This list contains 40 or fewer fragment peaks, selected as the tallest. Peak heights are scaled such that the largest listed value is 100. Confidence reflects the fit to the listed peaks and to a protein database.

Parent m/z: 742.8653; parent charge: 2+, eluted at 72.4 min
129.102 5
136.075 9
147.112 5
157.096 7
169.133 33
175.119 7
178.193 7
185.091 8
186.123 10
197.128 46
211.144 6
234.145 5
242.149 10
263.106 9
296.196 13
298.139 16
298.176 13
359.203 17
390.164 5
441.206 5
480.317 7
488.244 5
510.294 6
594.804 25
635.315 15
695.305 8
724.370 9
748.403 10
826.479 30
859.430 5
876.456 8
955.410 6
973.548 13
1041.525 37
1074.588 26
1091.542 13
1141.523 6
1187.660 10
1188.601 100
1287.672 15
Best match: DSLQPYEAAYLSK
Reliability: highly likely
Modified residues: none | Calculated monoisotopic mass: 1483.7195 Da | Intensity explained: 14% | Bond coverage: 4 of 12 | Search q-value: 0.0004 | Protein: Conserved oligomeric Golgi complex subunit 5 (COG5, Q9UP83) | Protein positions: 476-488 | Order taken from the database: D1-Q4, P5-A9, Y10-L11
Ion assignments:
129.102 5 y1-H2O
136.075 9 immonium Y
147.112 5 y1
157.096 7 none
169.133 33 none
175.119 7 none
178.193 7 none
185.091 8 none
186.123 10 none
197.128 46 none
211.144 6 none
234.145 5 y2
242.149 10 none
263.106 9 none
296.196 13 none
298.139 16 b3-H2O
298.176 13 none
359.203 17 none
390.164 5 none
441.206 5 none
480.317 7 none
488.244 5 none
510.294 6 y4
594.804 25 none
635.315 15 none
695.305 8 none
724.370 9 none
748.403 10 none
826.479 30 none
859.430 5 none
876.456 8 none
955.410 6 none
973.548 13 none
1041.525 37 y9
1074.588 26 none
1091.542 13 none
1141.523 6 none
1187.660 10 none
1188.601 100 none
1287.672 15 none
Probable co-eluting peptide: VPVPSQQLFEPSR/2 at m/z 742.40, with y1 175.119, b2 197.128, b3 296.196, y3 359.203, y4 488.244, y5 635.315, y6 748.403, y7 876.456, y9 1091.542, y10 1188.601, y11 1287.672

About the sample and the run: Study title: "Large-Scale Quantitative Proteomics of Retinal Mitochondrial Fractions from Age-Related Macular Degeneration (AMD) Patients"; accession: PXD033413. Sample species: Homo sapiens. Digestion of the proteins employed trypsin. The mass spectrometer was Orbitrap Fusion Lumos.